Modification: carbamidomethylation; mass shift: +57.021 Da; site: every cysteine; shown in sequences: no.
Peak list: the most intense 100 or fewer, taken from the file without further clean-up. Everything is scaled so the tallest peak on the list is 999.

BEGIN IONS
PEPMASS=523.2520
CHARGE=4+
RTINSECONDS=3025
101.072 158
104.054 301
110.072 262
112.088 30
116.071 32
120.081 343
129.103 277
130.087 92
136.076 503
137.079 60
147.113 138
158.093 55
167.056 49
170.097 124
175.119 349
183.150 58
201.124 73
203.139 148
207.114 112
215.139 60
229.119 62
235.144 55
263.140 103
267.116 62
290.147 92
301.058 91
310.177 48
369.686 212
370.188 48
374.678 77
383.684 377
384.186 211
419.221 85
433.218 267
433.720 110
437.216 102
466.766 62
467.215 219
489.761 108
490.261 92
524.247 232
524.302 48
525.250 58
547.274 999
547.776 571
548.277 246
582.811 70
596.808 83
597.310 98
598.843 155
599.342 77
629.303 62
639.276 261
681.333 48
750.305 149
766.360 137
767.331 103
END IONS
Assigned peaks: 175.119 is y1, 290.147 is y2, 437.216 is y3, 639.276 is y5, 767.331 is y6, 629.303 is b5, 766.360 is b6, 383.684 is b6^2, 433.218 is b7^2, 489.761 is b8^2, 547.274 is b9^2, 596.808 is b10^2, 158.093 is y1-17, 750.305 is y6-17, 374.678 is b6-18^2, 201.124 is internal LD-28, 229.119 is internal LD, 101.072 is immonium Q, 104.054 is immonium M, 110.072 is immonium H, 112.088 is immonium R-17, 120.081 is immonium F, 384.186 is b6^2 M+1, 433.720 is b7^2 M+1, 490.261 is b8^2 M+1, 547.776 is b9^2 M+1, 548.277 is b9^2 M+2, 597.310 is b10^2 M+1
Candidates, best first:
- DRQQTHVLDVMQDSFDR | 99%
Modifications: none
Formula: C86H136N28O31S
Matched intensity: 63%
Bonds covered: 11 of 16
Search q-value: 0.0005
Taxon: Equus caballus
Observed mass: 2088.979 Da
Peptide ends: one end was not made by the enzyme
Residues the ladder does not order: D1-T5, D13-S14

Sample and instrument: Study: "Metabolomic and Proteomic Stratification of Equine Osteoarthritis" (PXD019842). The biological material was derived from Equus caballus. Conditions of this sample: material: synovial fluid; extract: ProteoMiner depleted. The proteins underwent trypsin digestion. The instrument was Q Exactive.